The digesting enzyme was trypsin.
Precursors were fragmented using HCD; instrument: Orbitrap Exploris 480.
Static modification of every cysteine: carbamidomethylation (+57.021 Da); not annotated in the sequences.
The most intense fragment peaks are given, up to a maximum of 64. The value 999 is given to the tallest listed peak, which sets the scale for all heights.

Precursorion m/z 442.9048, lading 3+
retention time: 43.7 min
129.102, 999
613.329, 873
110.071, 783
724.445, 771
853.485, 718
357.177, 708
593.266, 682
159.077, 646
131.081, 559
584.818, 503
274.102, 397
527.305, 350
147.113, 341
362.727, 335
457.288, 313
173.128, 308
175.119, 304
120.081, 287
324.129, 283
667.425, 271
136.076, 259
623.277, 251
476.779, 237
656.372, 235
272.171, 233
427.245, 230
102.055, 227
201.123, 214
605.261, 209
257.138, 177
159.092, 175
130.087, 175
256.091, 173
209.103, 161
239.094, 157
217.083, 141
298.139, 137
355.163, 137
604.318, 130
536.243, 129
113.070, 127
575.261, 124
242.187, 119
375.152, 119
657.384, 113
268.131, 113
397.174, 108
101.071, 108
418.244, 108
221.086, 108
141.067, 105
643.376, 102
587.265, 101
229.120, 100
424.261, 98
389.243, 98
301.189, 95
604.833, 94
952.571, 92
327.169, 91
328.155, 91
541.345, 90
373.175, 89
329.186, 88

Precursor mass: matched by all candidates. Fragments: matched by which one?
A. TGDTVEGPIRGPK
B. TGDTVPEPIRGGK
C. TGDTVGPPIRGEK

Option A. Count the b and y ions that match: 16 for A, 12 for B and 11 for C.

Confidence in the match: 99%
Fragment ions: y1 (147.113); y3 (301.189); y4 (457.288); y6 (667.425); y7 (724.445); y7^2 (362.727); y8 (853.485); y8^2 (427.245); y9 (952.571); y9^2 (476.779); y10^2 (527.305); y11^2 (584.818); y12^2 (613.329); b2 (159.077); b3 (274.102); b4 (375.152); y1-18 (129.102); y1-17 (130.087); y8-18^2 (418.244); y12-18^2 (604.318); b2-18 (141.067); b3-18 (256.091); a2 (131.081); int(TV-28) (173.128); int(TV) (201.123); int(DT) (217.083); int(VE) (229.120); Imm-E (102.055)